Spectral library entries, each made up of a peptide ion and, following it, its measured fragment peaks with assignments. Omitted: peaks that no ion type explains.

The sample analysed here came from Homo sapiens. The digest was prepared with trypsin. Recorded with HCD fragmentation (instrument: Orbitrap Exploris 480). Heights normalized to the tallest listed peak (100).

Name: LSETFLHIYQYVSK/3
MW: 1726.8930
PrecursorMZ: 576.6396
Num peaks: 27
173.129 25 a2
183.113 7 b2-H2O
201.124 100 b2
216.135 5 y2-H2O
217.082 5 internal-SE
223.156 4 internal-LH-CO
231.097 5 internal-ET
234.146 28 y2
249.125 4 internal-TF
249.161 22 internal-IY-CO
251.150 7 internal-LH
277.156 10 internal-IY
318.131 6 internal-SET
333.215 6 y3
496.281 5 y4
519.276 11 y8^2
649.351 5 y10^2
699.875 10 y11^2
755.391 7 y12-H2O^2
764.397 15 y12^2
787.399 16 y6
798.906 6 y13-H2O^2
807.914 37 y13^2
828.425 7 b7
900.484 15 y7
1037.548 24 y8
1150.640 5 y9
Assignment confidence: secure, 99%

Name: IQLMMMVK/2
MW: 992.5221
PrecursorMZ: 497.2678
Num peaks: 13
104.053 75 Imm-M
129.102 81 y1-H2O
130.086 41 y1-NH3
147.113 91 y1
225.124 28 b2-NH3
242.151 46 b2
246.181 19 y2
377.224 25 y3
508.268 23 y4
639.299 26 y5
752.390 100 y6
863.420 40 y7-NH3
880.450 30 y7
Assignment confidence: secure, 99%